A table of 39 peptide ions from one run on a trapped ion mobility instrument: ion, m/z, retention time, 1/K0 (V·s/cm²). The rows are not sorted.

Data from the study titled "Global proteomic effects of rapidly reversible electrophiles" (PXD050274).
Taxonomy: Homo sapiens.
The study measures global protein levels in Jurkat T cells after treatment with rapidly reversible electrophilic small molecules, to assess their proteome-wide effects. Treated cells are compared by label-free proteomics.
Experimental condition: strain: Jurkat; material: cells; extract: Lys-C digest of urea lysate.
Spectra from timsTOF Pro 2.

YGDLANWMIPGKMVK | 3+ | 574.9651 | 38.3 min | 0.863
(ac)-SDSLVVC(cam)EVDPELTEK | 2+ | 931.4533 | 40.6 min | 1.161
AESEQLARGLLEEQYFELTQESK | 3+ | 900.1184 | 40.7 min | 1.092
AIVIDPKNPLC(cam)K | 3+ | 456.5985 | 29.3 min | 0.766
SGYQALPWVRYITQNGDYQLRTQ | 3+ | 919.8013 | 43.5 min | 0.988
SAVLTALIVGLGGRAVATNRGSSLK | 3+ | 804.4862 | 41.3 min | 1.080
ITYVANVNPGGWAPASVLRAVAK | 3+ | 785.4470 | 42.0 min | 1.056
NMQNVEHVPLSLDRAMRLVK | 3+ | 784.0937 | 33.9 min | 1.031
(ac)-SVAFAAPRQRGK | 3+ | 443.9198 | 22.2 min | 0.747
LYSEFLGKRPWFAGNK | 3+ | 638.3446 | 33.7 min | 0.907
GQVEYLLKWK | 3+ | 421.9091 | 33.1 min | 0.750
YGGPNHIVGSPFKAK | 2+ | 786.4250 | 22.8 min | 1.039
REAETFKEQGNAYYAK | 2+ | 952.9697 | 19.0 min | 1.098
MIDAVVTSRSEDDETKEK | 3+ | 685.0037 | 20.9 min | 0.948
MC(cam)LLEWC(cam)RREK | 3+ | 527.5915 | 28.6 min | 0.770
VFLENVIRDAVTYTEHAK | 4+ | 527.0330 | 44.2 min | 0.830
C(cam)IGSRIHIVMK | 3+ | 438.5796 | 23.6 min | 0.733
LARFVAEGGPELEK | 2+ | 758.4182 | 26.8 min | 1.040
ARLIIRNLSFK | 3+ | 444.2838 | 28.2 min | 0.760
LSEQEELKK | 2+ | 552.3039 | 15.8 min | 0.867
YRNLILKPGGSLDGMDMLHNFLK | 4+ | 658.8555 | 41.3 min | 0.987
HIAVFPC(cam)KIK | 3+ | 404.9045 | 23.5 min | 0.750
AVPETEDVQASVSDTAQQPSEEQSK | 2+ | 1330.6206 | 25.5 min | 1.257
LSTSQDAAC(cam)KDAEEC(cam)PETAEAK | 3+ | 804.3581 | 19.4 min | 0.930
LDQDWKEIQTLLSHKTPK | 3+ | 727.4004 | 34.8 min | 0.993
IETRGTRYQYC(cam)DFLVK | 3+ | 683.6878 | 28.6 min | 0.899
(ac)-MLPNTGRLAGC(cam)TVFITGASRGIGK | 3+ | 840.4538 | 39.4 min | 1.090
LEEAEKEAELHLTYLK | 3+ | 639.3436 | 29.9 min | 0.910
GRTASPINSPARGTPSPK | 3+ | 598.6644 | 16.6 min | 0.872
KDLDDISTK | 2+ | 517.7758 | 17.9 min | 0.839
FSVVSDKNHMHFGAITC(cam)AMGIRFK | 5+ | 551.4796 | 34.4 min | 0.871
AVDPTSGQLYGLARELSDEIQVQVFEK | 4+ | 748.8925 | 53.0 min | 0.956
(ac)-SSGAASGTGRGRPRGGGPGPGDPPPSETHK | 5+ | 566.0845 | 14.5 min | 0.886
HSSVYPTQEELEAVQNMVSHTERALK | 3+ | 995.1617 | 41.0 min | 1.122
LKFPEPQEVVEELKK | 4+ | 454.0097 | 36.1 min | 0.763
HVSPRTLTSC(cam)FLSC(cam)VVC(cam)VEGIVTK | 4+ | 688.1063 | 45.7 min | 0.931
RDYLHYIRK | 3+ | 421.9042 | 20.8 min | 0.714
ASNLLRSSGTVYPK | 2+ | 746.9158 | 23.8 min | 1.058
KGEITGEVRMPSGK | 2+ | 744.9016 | 20.6 min | 1.014